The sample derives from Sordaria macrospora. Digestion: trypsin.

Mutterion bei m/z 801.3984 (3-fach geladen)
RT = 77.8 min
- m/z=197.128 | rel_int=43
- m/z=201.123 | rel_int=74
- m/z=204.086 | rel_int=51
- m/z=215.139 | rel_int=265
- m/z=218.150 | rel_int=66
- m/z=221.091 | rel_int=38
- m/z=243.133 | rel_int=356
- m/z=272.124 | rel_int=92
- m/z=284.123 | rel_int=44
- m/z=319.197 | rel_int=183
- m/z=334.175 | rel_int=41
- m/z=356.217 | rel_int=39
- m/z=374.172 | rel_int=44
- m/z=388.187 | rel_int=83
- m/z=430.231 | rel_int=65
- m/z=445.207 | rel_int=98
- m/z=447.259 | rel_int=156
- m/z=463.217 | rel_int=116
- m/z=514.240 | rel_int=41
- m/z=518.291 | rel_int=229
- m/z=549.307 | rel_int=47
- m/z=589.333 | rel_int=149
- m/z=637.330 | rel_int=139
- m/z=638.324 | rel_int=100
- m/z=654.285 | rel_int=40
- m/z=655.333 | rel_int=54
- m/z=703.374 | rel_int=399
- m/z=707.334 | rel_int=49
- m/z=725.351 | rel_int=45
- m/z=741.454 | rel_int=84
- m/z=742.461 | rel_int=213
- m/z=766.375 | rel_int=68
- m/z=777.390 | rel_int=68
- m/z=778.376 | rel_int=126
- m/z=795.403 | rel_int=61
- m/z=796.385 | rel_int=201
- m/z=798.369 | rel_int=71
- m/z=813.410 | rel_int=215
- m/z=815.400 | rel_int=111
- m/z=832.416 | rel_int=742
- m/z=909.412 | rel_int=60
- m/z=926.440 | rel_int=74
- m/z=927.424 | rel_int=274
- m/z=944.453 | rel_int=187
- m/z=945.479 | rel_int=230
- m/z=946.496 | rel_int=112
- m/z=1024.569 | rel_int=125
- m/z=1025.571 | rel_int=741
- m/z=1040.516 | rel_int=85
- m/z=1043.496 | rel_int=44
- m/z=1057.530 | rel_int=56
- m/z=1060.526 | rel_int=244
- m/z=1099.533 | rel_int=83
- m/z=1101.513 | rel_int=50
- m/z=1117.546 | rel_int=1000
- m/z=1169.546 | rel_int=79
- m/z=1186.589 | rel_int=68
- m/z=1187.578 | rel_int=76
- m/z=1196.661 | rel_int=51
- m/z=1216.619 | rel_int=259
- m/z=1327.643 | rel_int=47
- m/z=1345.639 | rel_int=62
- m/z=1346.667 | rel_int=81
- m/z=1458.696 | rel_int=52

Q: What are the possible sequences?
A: ELLNNASAMLEVGDIENAAQTAK (very strong, 99%)

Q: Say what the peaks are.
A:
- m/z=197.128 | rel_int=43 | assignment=n/a
- m/z=201.123 | rel_int=74 | assignment=y2-NH3
- m/z=204.086 | rel_int=51 | assignment=n/a
- m/z=215.139 | rel_int=265 | assignment=a2
- m/z=218.150 | rel_int=66 | assignment=y2
- m/z=221.091 | rel_int=38 | assignment=n/a
- m/z=243.133 | rel_int=356 | assignment=b2
- m/z=272.124 | rel_int=92 | assignment=internal-VGD
- m/z=284.123 | rel_int=44 | assignment=n/a
- m/z=319.197 | rel_int=183 | assignment=y3
- m/z=334.175 | rel_int=41 | assignment=n/a
- m/z=356.217 | rel_int=39 | assignment=b3
- m/z=374.172 | rel_int=44 | assignment=internal-MLE
- m/z=388.187 | rel_int=83 | assignment=n/a
- m/z=430.231 | rel_int=65 | assignment=y4-NH3
- m/z=445.207 | rel_int=98 | assignment=n/a
- m/z=447.259 | rel_int=156 | assignment=y4
- m/z=463.217 | rel_int=116 | assignment=n/a
- m/z=514.240 | rel_int=41 | assignment=n/a
- m/z=518.291 | rel_int=229 | assignment=y5
- m/z=549.307 | rel_int=47 | assignment=n/a
- m/z=589.333 | rel_int=149 | assignment=y6
- m/z=637.330 | rel_int=139 | assignment=b6-H2O
- m/z=638.324 | rel_int=100 | assignment=b6-NH3
- m/z=654.285 | rel_int=40 | assignment=n/a
- m/z=655.333 | rel_int=54 | assignment=b6
- m/z=703.374 | rel_int=399 | assignment=y7
- m/z=707.334 | rel_int=49 | assignment=n/a
- m/z=725.351 | rel_int=45 | assignment=b7-NH3
- m/z=741.454 | rel_int=84 | assignment=n/a
- m/z=742.461 | rel_int=213 | assignment=n/a
- m/z=766.375 | rel_int=68 | assignment=n/a
- m/z=777.390 | rel_int=68 | assignment=n/a
- m/z=778.376 | rel_int=126 | assignment=n/a
- m/z=795.403 | rel_int=61 | assignment=y15^2
- m/z=796.385 | rel_int=201 | assignment=b8-NH3
- m/z=798.369 | rel_int=71 | assignment=n/a
- m/z=813.410 | rel_int=215 | assignment=b8
- m/z=815.400 | rel_int=111 | assignment=y8-NH3
- m/z=832.416 | rel_int=742 | assignment=y8
- m/z=909.412 | rel_int=60 | assignment=n/a
- m/z=926.440 | rel_int=74 | assignment=b9-H2O
- m/z=927.424 | rel_int=274 | assignment=b9-NH3
- m/z=944.453 | rel_int=187 | assignment=b9
- m/z=945.479 | rel_int=230 | assignment=n/a
- m/z=946.496 | rel_int=112 | assignment=n/a
- m/z=1024.569 | rel_int=125 | assignment=n/a
- m/z=1025.571 | rel_int=741 | assignment=n/a
- m/z=1040.516 | rel_int=85 | assignment=b10-NH3
- m/z=1043.496 | rel_int=44 | assignment=y10-NH3
- m/z=1057.530 | rel_int=56 | assignment=b10
- m/z=1060.526 | rel_int=244 | assignment=y10
- m/z=1099.533 | rel_int=83 | assignment=y11-H2O
- m/z=1101.513 | rel_int=50 | assignment=n/a
- m/z=1117.546 | rel_int=1000 | assignment=y11
- m/z=1169.546 | rel_int=79 | assignment=b11-NH3
- m/z=1186.589 | rel_int=68 | assignment=b11
- m/z=1187.578 | rel_int=76 | assignment=n/a
- m/z=1196.661 | rel_int=51 | assignment=n/a
- m/z=1216.619 | rel_int=259 | assignment=y12
- m/z=1327.643 | rel_int=47 | assignment=y13-H2O
- m/z=1345.639 | rel_int=62 | assignment=y13
- m/z=1346.667 | rel_int=81 | assignment=n/a
- m/z=1458.696 | rel_int=52 | assignment=n/a

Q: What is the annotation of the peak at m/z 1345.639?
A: The peak at m/z 1345.639 is assigned to y13, which represents the last 13 residues (EVGDIENAAQTAK), charge 1+.

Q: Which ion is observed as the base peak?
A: m/z 1117.546 is due to y11, that is, the last 11 residues (GDIENAAQTAK), charge 1+.